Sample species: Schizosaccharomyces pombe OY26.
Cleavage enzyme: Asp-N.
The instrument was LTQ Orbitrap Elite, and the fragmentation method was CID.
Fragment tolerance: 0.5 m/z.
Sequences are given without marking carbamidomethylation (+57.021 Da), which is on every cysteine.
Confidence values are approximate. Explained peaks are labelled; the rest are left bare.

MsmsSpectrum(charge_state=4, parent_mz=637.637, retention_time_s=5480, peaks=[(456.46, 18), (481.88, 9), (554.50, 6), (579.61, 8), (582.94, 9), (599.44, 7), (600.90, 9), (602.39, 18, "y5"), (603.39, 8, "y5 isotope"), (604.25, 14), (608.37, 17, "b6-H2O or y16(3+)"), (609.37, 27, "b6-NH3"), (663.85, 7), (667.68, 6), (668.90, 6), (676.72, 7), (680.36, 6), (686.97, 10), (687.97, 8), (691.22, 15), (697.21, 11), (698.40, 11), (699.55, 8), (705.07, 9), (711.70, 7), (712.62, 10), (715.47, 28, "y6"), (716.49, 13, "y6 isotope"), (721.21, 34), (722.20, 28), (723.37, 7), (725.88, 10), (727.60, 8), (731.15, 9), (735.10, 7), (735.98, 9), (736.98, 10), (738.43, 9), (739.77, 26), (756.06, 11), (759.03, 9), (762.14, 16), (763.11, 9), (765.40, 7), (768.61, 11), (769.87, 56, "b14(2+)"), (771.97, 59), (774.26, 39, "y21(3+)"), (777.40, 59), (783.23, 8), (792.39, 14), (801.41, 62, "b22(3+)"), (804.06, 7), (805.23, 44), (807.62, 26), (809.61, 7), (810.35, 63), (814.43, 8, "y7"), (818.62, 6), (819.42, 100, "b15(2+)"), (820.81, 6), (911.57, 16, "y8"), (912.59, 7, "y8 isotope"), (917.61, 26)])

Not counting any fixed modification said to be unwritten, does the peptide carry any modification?
No modification to report.

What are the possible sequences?
DILAGRVIPLRLGYVPVINRGQK (confidence 99%)

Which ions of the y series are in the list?
y5, y6, y7, y8 and y21.

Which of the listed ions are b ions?
b14, b15 and b22.